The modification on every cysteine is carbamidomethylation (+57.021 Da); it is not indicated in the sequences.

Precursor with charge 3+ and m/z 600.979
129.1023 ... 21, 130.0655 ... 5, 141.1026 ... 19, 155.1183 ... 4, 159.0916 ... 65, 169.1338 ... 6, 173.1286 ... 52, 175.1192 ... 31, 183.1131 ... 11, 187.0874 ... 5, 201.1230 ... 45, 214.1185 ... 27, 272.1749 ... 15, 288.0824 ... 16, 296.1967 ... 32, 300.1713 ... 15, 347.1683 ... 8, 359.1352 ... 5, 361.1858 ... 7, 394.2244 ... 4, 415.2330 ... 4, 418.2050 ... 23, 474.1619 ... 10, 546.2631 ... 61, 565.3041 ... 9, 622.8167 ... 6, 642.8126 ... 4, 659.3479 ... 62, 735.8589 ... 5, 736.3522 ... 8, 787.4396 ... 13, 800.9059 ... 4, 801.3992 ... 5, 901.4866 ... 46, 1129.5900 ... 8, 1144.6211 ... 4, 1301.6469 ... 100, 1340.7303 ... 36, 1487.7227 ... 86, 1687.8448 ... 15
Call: LSLWGDDINKIQAGDR
Chance of being right: 99%
PTMs: none
Chemical formula: C78H125N23O26
Monoisotopic mass: 1799.9166 Da
Intensity explained: 83%
Protein match: Putative nucleic acid binding OB-fold tRNA/helicase-type (NVIE_009740, A0A060HPR7)
Location: 52-67
Precursor neutral mass: 1799.915 Da
Order not fixed by the main ion series: D7-I8, G14-D15
Fragment annotation: 175.1192 = y1, 347.1683 = y3, 418.2050 = y4, 546.2631 = y5, 659.3479 = y6, 787.4396 = y7, 394.2244 = y7^2, 901.4866 = y8, 1129.5900 = y10, 565.3041 = y10^2, 622.8167 = y11^2, 1301.6469 = y12, 1487.7227 = y13, 800.9059 = y14^2, 1687.8448 = y15, 201.1230 = b2, 642.8126 = y12-17^2, 735.8589 = y13-17^2, 183.1131 = b2-18, 296.1967 = b3-18, 173.1286 = a2, 272.1749 = LW-28 internal, 288.0824 = GDD internal, 300.1713 = LW internal, 359.1352 = WGD internal, 474.1619 = WGDD internal, 159.0916 = Imm-W

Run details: The sample derives from Nitrososphaera viennensis EN76. Recorded for this sample: strain: EN76; material: cells; treatment: copper limitation (TETA chelator); time: 13 days; extract: TRIzol protein extract. The digest was prepared with trypsin. Instrument | Q Exactive Plus. Charge deconvolution was applied to those fragments whose charge was readable.